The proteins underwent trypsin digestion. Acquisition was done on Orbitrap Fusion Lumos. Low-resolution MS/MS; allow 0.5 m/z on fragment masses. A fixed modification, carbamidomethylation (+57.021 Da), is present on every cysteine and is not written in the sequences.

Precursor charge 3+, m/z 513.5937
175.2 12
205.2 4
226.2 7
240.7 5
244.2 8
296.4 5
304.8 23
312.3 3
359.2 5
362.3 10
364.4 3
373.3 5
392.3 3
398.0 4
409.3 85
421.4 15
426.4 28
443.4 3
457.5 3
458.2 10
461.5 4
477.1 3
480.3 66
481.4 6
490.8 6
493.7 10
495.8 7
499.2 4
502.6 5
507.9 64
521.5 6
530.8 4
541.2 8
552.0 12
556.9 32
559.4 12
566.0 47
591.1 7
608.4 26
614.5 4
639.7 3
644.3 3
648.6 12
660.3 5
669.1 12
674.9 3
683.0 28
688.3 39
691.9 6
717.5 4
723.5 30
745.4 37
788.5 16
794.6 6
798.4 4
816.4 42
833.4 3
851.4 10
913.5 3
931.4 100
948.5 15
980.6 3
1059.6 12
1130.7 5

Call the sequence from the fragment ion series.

Precursor at m/z 513.5937 and 3+, hence neutral mass 1537.759 Da.

y ladder as read from the C-terminus, with water plus a proton (19.018) as the base:
y1 175.2: +156.2 = R
y2 312.3: +137.1 = H
y3 409.3: +97.0 = P
y4 480.3: +71.0 = A
y5 608.4: +128.1 = K/Q
y6 723.5: +115.1 = D
y7 794.6: +71.1 = A
y8 851.4: +56.8 = G
y9 980.6: +129.2 = E
Whole peptide (MH+) minus the last y ion: 558.2 = a gap of unknown composition

The b series is read from the N-terminus and starts from a proton (1.007):
b2 244.2: +243.2 = a gap that may be D + K/Q, or E + N, or G + W, or R + S (this step gives no order)
b3 359.2: +115.0 = D
b4 458.2: +99.0 = V
b5 559.4: +101.2 = T
b6 688.3: +128.9 = E
b7 745.4: +57.1 = G
b8 816.4: +71.0 = A
b9 931.4: +115.0 = D
b10 1059.6: +128.2 = K/Q
b11 1130.7: +71.1 = A
Delta mass, final b ion to full peptide (MH+ minus water): 390.1 = a gap of unknown composition

Putting the steps together: [243.2]DVTEGAD(K/Q)APHR. This is not a full sequence.

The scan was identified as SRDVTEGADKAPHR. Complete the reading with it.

243.2 = SR (calculated 243.133)
The whole peptide comes to 1537.760 Da, against 1537.759 measured.

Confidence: very strong, 99%
Peak identities:
  175.2 y1
  205.2 y3^2
  226.2 b2-18
  240.7 y4^2
  244.2 b2
  304.8 y5^2
  312.3 y2
  359.2 b3
  362.3 y6^2
  373.3 b7^2
  392.3 y3-17
  409.3 y3
  426.4 y8^2
  458.2 b4
  480.3 y4
  481.4 y4 M+1
  490.8 y9^2
  507.9 prec-18^3
  541.2 y10^2 or b5-18
  556.9 b11-18^2
  559.4 b5
  566.0 b11^2
  608.4 y5
  614.5 b12^2
  648.6 y12^2
  683.0 b13^2
  688.3 b6
  723.5 y6
  745.4 b7
  794.6 y7
  798.4 b8-18
  816.4 b8
  851.4 y8
  913.5 b9-18
  931.4 b9
  980.6 y9
  1059.6 b10
  1130.7 b11